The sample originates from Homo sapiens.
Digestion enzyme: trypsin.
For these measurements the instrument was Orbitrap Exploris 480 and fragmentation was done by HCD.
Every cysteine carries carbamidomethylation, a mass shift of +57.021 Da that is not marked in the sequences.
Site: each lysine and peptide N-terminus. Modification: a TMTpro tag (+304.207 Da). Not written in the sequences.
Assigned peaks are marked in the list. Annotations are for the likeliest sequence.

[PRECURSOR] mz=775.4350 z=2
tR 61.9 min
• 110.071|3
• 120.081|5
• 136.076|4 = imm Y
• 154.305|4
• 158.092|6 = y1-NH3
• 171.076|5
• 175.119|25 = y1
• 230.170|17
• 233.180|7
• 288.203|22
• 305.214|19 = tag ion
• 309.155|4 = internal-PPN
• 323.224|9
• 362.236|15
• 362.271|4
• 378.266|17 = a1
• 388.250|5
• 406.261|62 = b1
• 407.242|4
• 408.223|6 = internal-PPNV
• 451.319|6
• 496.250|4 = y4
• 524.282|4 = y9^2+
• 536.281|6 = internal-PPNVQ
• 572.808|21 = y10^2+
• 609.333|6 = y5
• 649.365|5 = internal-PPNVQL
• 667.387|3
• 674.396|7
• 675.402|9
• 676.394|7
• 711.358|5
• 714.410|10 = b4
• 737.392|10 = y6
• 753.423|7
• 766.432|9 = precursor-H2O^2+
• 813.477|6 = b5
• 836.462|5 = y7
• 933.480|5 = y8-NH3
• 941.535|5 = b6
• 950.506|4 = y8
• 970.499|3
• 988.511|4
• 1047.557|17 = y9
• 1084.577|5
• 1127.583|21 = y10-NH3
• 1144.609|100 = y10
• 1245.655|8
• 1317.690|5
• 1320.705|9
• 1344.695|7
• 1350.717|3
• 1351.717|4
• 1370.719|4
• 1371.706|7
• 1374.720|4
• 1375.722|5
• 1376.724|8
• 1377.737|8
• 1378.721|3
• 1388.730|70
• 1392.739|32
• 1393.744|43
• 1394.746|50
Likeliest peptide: TPPNVQLTGYR (prob. 0.99)
Modified residues: only the fixed ones; Elemental formula: C63[13C]7H113N17[15N]2O20; Monoisotopic mass: 1548.8585 Da; Error: -2.0 ppm; Measured neutral mass: 1548.855 Da; Order taken from the database: T8-Y10